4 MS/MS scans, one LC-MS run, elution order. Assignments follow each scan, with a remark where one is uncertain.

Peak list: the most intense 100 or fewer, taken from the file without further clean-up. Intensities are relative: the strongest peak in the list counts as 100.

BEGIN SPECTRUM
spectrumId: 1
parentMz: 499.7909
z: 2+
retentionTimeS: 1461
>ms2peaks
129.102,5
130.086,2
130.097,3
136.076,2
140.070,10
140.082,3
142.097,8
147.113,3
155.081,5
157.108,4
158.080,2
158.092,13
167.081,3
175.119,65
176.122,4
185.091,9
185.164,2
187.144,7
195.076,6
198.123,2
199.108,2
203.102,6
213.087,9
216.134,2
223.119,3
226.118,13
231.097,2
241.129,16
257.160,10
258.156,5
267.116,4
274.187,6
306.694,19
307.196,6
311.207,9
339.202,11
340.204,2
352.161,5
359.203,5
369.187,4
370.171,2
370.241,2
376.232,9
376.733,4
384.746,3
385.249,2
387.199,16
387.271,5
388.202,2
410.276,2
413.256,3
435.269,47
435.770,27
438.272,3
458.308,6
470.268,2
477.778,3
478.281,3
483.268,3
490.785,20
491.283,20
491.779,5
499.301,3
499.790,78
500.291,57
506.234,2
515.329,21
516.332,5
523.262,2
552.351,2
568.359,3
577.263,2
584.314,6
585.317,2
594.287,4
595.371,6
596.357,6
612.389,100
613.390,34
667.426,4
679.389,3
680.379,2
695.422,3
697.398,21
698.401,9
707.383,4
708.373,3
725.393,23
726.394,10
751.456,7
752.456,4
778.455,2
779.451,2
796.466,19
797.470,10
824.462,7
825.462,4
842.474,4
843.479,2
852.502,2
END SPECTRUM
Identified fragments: 175.119 is y1, 274.187 is y2, 387.271 is y3, 458.308 is y4, 515.329 is y5, 306.694 is y6^2, 384.746 is y7^2, 435.269 is y8^2, 231.097 is b2, 387.199 is b3, 725.393 is b7, 824.462 is b8, 157.108 is y1-18, 158.092 is y1-17, 257.160 is y2-17, 370.241 is y3-17, 751.456 is y7-17, 376.232 is y7-17^2, 852.502 is y8-17, 213.087 is b2-18, 369.187 is b3-18, 370.171 is b3-17, 523.262 is b5-18, 707.383 is b7-18, 708.373 is b7-17, 203.102 is a2, 359.203 is a3, 697.398 is a7, 796.466 is a8, 490.785 is parent-18^2, 499.790 is parent^2, 155.081 is int(PG), 226.118 is int(PGA), 258.156 is int(TR), 339.202 is int(PGAI), 438.272 is int(PGAIV), 176.122 is y1 iso1, 307.196 is y6^2 iso1, 340.204 is int(PGAI) iso1, 376.733 is y7-17^2 iso1, 385.249 is y7^2 iso1, 388.202 is b3 iso1, 435.770 is y8^2 iso1, 491.283 is parent-18^2 iso1, 500.291 is parent^2 iso1, 516.332 is y5 iso1, 698.401 is a7 iso1, 726.394 is b7 iso1, 752.456 is y7-17 iso1, 797.470 is a8 iso1, 825.462 is b8 iso1
Suggested sequence: ETRPGAIVR
Est. probability: 0.99
Also possible: nothing close
Elemental formula: C42H75N15O13 | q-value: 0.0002 | From protein: 30S ribosomal protein S1 (rpsA, B4ET27) | Position in protein: 17-25 | Protein's organism: Proteus mirabilis

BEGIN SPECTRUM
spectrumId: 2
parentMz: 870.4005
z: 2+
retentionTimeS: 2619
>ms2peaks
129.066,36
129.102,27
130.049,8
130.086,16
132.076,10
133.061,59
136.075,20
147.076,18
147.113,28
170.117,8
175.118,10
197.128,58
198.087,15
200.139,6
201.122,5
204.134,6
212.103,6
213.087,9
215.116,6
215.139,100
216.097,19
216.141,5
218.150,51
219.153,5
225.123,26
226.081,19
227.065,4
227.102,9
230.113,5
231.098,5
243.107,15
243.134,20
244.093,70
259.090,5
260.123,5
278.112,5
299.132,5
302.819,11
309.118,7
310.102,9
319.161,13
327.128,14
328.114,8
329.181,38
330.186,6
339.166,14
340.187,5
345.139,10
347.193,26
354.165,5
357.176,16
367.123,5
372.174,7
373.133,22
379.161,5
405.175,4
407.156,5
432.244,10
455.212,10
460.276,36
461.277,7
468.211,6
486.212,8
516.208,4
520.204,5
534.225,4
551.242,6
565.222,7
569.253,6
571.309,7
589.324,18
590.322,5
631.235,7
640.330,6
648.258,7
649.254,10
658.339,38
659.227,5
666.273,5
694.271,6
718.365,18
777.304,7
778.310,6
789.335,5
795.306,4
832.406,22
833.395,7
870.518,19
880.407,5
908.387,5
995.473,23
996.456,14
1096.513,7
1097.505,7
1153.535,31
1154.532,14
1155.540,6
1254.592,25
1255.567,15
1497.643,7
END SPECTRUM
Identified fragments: 147.113 is y1, 218.150 is y2, 347.193 is y3, 460.276 is y4, 589.324 is y5, 718.365 is y6, 832.406 is y7, 995.473 is y8, 1096.513 is y9, 1153.535 is y10, 1254.592 is y11, 243.134 is b2, 357.176 is b3, 486.212 is b4, 908.387 is b8, 129.102 is y1-18, 130.086 is y1-17, 200.139 is y2-18, 201.122 is y2-17, 571.309 is y5-18, 225.123 is b2-18, 339.166 is b3-18, 468.211 is b4-18, 569.253 is b5-18, 215.139 is a2, 329.181 is a3, 880.407 is a8, 213.087 is int(Q[+0.9840]T-18), 216.097 is int(NQ[+0.9840]-28), 231.098 is int(Q[+0.9840]T), 244.093 is int(NQ[+0.9840]), 260.123 is int(TGT), 278.112 is int(YN), 327.128 is int(NQ[+0.9840]T-18), 345.139 is int(NQ[+0.9840]T), 354.165 is int(EEI-18), 372.174 is int(EEI), 373.133 is int(NEE), 379.161 is int(TYN), 407.156 is int(YNE), 136.075 is Imm-Y, 216.141 is a2 iso1, 219.153 is y2 iso1, 330.186 is a3 iso1, 461.277 is y4 iso1, 590.322 is y5 iso1, 1154.532 is y10 iso1, 1155.540 is y10 iso2
Suggested sequence: EINQ[+0.9840]TGTYNEEIEAK
Est. probability: 0.95
Also possible: nothing close
Elemental formula: C73H114N18O31 | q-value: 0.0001 | From protein: ATP synthase subunit alpha (atpA, B4F0E5) | Position in protein: 485-499 | Protein's organism: Proteus mirabilis

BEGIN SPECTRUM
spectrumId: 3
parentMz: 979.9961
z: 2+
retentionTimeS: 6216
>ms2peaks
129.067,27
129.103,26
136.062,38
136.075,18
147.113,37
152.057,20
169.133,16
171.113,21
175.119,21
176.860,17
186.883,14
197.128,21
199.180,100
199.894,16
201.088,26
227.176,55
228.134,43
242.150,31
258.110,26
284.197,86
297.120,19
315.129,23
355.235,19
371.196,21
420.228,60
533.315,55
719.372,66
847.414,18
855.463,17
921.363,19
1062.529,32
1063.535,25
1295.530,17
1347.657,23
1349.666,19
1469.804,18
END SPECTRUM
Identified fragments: 147.113 is y1, 420.228 is y3, 533.315 is y4, 719.372 is y6, 1062.529 is y9, 1347.657 is y12, 227.176 is b2, 284.197 is b3, 355.235 is b4, 129.103 is y1-18, 199.180 is a2, 129.067 is int(GA), 171.113 is int(IG), 201.088 is int(AE), 242.150 is int(IGA), 258.110 is int(GAE), 297.120 is int(QGE-18), 315.129 is int(QGE), 371.196 is int(IGAE), 1063.535 is y9 iso1
Suggested sequence: IIGAEGAN[+0.9840]GLTNQGELC[+57.0215]LK
Est. probability: 0.90
Also possible: nothing close
Elemental formula: C82H139N23O30S

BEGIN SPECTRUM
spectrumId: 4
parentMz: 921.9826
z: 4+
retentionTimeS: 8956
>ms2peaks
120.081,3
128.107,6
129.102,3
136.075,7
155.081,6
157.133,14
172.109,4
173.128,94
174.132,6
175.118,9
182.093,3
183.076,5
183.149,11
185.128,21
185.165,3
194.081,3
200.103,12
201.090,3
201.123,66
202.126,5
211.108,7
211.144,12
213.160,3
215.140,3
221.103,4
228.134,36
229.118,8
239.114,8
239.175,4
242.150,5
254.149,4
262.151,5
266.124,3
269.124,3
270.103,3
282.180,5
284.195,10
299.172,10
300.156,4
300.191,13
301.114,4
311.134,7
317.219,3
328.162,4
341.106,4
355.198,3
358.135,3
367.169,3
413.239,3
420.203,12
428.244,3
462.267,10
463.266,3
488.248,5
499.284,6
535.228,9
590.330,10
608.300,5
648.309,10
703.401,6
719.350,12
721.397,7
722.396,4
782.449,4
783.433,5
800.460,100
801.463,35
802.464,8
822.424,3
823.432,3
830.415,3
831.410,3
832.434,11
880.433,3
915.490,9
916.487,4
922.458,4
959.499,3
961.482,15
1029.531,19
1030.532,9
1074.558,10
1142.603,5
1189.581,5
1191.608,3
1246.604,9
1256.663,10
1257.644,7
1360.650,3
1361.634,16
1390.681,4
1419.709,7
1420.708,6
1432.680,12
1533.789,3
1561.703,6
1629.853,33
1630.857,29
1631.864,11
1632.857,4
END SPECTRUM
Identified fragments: 175.118 is y1, 262.151 is y2, 462.267 is y4, 590.330 is y5, 703.401 is y6, 800.460 is y7, 915.490 is y8, 1029.531 is y9, 1142.603 is y10, 1256.663 is y11, 1419.709 is y12, 1629.853 is y14, 201.123 is b2, 300.191 is b3, 428.244 is b4, 499.284 is b5, 782.449 is y7-18, 783.433 is y7-17, 282.180 is b3-18, 173.128 is a2, 157.133 is int(AI-28), 172.109 is int(QA-28), 183.149 is int(PL-28), 185.128 is int(AI), 185.165 is int(IV-28), 200.103 is int(QA), 211.144 is int(PL), 213.160 is int(IV), 215.140 is int(TL), 221.103 is int(HT-18), 228.134 is int(VQ), 239.114 is int(HT), 242.150 is int(QI), 266.124 is int(QH), 299.172 is int(VQA), 301.114 is int(QGN[+0.9840]), 328.162 is int(QAQ), 358.135 is int(QGN[+0.9840]G), 367.169 is int(QHT), 488.248 is int(PLYN), 136.075 is Imm-Y, 174.132 is a2 iso1, 202.126 is b2 iso1, 463.266 is y4 iso1, 801.463 is y7 iso1, 802.464 is y7 iso2, 916.487 is y8 iso1, 1030.532 is y9 iso1, 1420.708 is y12 iso1, 1630.857 is y14 iso1, 1631.864 is y14 iso2, 1632.857 is y14 iso3
Suggested sequence: SIVQAQGN[+0.9840]GQIHTLGAIQHTPLYNLNDPLQSLSR
Est. probability: 0.75
Also possible: nothing close

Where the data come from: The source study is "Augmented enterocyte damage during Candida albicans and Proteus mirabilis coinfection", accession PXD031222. The study covers Candida albicans and Proteus mirabilis HI4320. Sample details: strain: HI4320; medium: KBM cell culture medium; treatment: none (unconditioned medium); time: 5 h. The digestion used trypsin. Run on Q Exactive HF.